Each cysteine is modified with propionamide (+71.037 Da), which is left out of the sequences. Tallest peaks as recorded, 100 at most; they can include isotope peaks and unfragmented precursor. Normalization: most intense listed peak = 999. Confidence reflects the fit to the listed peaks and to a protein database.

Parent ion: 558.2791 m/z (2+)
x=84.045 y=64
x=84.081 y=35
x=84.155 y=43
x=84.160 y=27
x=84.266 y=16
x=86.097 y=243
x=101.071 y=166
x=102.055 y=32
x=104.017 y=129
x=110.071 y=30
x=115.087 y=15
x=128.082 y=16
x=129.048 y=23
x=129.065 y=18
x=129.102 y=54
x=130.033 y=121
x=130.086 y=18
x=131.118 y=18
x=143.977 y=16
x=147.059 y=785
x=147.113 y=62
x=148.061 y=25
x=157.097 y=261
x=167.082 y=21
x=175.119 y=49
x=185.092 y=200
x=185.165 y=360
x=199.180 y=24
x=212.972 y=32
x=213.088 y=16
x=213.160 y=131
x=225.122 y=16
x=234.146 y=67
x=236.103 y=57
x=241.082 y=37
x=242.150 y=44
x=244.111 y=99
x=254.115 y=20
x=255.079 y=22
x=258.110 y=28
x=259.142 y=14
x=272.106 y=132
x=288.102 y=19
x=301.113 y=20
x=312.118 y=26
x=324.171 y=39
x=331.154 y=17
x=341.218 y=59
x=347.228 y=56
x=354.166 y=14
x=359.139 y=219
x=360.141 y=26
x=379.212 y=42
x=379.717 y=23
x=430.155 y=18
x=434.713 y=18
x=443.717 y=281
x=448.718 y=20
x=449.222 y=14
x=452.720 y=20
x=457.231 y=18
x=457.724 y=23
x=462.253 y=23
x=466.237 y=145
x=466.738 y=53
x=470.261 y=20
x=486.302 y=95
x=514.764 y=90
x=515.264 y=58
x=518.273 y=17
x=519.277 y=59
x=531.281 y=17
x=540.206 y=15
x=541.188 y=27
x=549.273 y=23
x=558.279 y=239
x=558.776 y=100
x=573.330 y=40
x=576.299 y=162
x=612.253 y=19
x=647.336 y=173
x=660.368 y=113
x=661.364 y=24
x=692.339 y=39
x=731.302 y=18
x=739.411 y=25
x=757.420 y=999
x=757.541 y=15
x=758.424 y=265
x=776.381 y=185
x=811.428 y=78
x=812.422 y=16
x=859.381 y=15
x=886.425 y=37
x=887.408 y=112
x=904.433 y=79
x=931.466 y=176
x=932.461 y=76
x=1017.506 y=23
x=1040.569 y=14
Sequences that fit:
* SPCPSSPITR (near certain, 99%)
Modifications: only the fixed ones
Chemical formula: C46H78N14O16S
Calculated mass: 1114.5441 Da
Precursor error: -0.4 ppm
Matched intensity: 43%
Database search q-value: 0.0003
Protein's organism: Bos taurus
Measured neutral mass: 1114.544 Da
Order not shown by the fragments: P7-T9
Assignments:
y7 757.420
y7 13C 758.424
a2 157.097
Imm-L/I 86.097
prec^2 558.279
b3 359.139
b2 185.092
y8 931.466
y8^2 466.237
y6 660.368
prec^2 13C 558.776
y4 486.302
y9^2 514.764
y9^2 13C 515.264
y8^2 13C 466.738
y1 175.119
y7^2 379.212
y5 573.330
b3 13C 360.141
y7-18 739.411
prec-18^2 549.273
y8-17^2 457.724
y7^2 13C 379.717
b2-18 167.082
y8-18^2 457.231
y2-17 259.142

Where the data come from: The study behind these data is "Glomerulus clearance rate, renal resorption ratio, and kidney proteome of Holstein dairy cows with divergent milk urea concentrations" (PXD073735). Taxon: Bos taurus. Kidney cortex and medulla powder was lysed, separated by SDS-PAGE, and each lane cut into 10 slices for in-gel trypsin digestion. Peptides were run on EASY-nLC 1200 C18 nanoLC with a Q Exactive HF Orbitrap; slice data merged per animal. The peptides result from digestion with trypsin. The data come from Q Exactive HF.